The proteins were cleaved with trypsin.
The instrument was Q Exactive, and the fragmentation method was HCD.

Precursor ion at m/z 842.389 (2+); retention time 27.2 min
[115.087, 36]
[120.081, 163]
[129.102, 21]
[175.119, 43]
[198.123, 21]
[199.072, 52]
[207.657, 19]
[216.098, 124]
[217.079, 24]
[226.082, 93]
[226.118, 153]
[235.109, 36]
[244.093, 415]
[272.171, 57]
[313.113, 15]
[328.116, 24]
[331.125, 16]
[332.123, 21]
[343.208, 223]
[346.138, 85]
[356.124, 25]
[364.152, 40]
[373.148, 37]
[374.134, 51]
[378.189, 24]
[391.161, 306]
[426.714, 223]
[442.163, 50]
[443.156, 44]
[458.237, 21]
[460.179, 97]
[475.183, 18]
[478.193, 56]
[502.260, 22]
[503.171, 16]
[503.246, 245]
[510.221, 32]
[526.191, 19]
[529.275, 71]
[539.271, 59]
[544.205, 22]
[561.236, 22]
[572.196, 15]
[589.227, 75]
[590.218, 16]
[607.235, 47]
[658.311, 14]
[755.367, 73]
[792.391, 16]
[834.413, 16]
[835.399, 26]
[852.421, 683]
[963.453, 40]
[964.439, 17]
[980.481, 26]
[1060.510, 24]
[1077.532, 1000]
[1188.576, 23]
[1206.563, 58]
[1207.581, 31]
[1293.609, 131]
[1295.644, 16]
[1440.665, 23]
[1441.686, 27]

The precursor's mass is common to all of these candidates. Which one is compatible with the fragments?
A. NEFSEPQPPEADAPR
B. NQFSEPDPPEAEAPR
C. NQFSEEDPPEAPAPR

Best fit: A
The b and y ion matches total 20 for A, 5 for B and 5 for C.

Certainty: 0.99
Matched peaks: 175.119: y(1); 272.171: y(2); 343.208: y(3); 458.237: y(4); 529.275: y(5); 658.311: y(6); 755.367: y(7); 378.189: y(7)++; 852.421: y(8); 426.714: y(8)++; 980.481: y(9); 1077.532: y(10); 539.271: y(10)++; 1206.563: y(11); 1293.609: y(12); 1440.665: y(13); 244.093: b(2); 391.161: b(3); 478.193: b(4); 607.235: b(5); 834.413: y(8)-H2O; 835.399: y(8)-NH3; 963.453: y(9)-NH3; 1060.510: y(10)-NH3; 1188.576: y(11)-H2O; 226.082: b(2)-H2O; 373.148: b(3)-H2O; 374.134: b(3)-NH3; 460.179: b(4)-H2O; 589.227: b(5)-H2O; 216.098: a(2); 198.123: int. PQ-CO; 226.118: int. PQ; 235.109: int. FS; 346.138: int. EFS-H2O; 364.152: int. EFS; 510.221: int. PPEAD; 120.081: imm(F)